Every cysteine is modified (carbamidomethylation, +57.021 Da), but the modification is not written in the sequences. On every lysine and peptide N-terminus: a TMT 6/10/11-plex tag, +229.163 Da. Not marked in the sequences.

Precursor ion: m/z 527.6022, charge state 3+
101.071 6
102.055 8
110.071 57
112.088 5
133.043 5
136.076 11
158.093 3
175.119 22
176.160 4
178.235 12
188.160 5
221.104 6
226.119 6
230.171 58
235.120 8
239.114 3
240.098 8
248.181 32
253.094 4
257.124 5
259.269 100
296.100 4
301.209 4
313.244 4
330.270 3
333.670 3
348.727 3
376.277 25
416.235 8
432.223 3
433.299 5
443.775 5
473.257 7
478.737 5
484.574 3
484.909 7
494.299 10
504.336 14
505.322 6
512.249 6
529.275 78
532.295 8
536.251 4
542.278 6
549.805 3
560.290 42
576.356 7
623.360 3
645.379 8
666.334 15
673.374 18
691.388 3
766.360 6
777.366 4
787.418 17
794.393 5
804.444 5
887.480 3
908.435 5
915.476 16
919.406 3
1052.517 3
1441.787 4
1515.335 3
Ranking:
1) ADGSINQHPQER [very high, 99%]
Elemental formula: C62[13C]4H106N21[15N]O23
Precursor error: -3.7 ppm
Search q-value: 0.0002
Source protein: Small, acid-soluble spore protein K (sspK, Q7WY75)
Taxon: Bacillus subtilis
Precursor neutral mass: 1579.785 Da
Order not fixed by the main ion series: Q10-E11
Marked peaks: 101.07 immonium Q, 102.06 immonium E, 110.07 immonium H, 112.09 immonium R-NH3, 158.09 y1-NH3, 175.12 y1, 226.12 internal PQ, 230.17 whole tag, 235.12 internal HP, 301.21 b1, 333.67 y5 2+, 416.24 b2, 432.22 y3, 473.26 b3, 512.25 y4-NH3, 529.28 y4, 532.30 a4, 542.28 b4-H2O, 560.29 b4, 645.38 a5, 666.33 y5, 673.37 b5, 777.37 y6-NH3, 787.42 b6, 794.39 y6, 887.48 a7, 908.44 y7, 915.48 b7

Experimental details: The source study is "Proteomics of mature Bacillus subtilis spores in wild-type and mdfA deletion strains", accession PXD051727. The biological source of the sample is Bacillus subtilis PY79. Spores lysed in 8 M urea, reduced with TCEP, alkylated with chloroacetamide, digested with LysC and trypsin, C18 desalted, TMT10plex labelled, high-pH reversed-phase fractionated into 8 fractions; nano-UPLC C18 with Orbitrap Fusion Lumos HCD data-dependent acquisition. Protease used: trypsin.